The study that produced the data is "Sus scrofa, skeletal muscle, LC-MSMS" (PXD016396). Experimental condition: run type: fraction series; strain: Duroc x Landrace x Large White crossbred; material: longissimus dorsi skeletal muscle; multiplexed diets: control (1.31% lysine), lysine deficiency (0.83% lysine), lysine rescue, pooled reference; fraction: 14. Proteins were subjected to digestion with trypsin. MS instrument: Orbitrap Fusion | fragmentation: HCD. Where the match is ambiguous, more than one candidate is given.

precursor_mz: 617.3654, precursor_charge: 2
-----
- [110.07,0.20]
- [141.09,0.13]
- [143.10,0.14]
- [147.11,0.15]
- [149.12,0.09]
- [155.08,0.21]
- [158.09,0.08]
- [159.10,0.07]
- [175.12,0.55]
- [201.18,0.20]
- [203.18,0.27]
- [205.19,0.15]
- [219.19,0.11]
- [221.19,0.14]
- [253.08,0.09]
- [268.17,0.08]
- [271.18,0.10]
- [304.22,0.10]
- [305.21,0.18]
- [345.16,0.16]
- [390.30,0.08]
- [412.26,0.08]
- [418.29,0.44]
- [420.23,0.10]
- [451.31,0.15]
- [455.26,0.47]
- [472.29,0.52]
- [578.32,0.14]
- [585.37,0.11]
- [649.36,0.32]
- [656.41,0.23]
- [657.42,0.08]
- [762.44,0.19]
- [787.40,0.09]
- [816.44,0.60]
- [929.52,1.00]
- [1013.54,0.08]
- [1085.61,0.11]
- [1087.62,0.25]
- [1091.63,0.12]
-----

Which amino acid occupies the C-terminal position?
It is arginine (R).

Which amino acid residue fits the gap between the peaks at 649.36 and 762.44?
Subtraction gives 113.08, which matches the residue mass of leucine or isoleucine (L/I) (113.08).

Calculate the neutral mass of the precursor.
It is 1232.716 Da, since (m/z − 1.00728) × 2 gives that value.

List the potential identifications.
1) [+304.2054]-LC[+57.0215]AIPSLR [0.99]

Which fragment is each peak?
y7 = 816.44, y1 = 175.12, y4 = 472.29, y4-NH3 = 455.26, b1 = 418.29, b3 = 649.36, y6 = 656.41, b4 = 762.44, int. C[+57.0215]AI = 345.16, b2 = 578.32, y5 = 585.37, y2-NH3 = 271.18, y1-NH3 = 158.09, a1 = 390.30